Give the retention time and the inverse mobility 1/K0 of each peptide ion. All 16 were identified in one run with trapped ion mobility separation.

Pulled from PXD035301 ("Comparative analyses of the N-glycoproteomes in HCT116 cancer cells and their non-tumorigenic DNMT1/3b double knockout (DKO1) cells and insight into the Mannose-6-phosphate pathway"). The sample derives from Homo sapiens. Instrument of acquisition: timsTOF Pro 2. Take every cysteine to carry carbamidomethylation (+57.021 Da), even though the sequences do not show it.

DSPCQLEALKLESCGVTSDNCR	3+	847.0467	30.3	0.960
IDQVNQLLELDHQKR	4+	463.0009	26.8	0.767
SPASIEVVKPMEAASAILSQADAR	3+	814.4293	48.7	1.101
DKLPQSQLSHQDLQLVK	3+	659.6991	24.0	0.888
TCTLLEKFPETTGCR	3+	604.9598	26.5	0.870
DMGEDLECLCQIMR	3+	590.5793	46.5	0.871
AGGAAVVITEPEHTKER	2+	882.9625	13.0	1.167
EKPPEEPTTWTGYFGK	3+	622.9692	29.8	0.823
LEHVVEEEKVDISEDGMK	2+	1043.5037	22.7	1.228
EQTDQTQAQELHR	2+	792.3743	8.5	1.033
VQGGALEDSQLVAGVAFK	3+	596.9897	37.5	0.884
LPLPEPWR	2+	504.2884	34.7	0.863
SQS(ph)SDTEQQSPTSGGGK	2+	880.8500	7.3	1.016
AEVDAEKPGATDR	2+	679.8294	7.9	0.971
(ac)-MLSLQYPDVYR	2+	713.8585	47.5	1.024
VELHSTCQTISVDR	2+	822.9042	18.0	1.052